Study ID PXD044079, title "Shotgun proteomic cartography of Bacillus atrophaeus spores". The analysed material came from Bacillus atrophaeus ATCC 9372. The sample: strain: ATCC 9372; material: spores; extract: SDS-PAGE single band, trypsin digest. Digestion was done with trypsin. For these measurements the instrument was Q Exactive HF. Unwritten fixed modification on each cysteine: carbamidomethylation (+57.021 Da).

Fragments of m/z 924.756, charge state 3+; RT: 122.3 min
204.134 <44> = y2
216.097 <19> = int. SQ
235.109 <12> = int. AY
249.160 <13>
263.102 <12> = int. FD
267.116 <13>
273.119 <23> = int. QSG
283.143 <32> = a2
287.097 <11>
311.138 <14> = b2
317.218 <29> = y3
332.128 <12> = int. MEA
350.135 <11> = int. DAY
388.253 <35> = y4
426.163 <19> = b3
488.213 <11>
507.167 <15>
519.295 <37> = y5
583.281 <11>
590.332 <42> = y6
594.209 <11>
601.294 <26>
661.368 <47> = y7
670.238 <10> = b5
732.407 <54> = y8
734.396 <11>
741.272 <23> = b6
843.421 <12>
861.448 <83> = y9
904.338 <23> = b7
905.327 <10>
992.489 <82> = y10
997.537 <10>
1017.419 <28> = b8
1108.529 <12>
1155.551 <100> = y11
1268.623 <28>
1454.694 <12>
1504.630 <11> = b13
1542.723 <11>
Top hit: YFDEDAYLSQSGQLYMEAAAMALGK 0.99
Molecular formula: C123H182N28O41S2
Calculated mass: 2771.2459 Da
Bonds covered: 17 of 24
From protein: Asparagine--tRNA ligase (asnC, A0ABN3Z9H5)
Residues the ladder does not order: Y1-F2, E4-D5, S9-Q13, G24-K25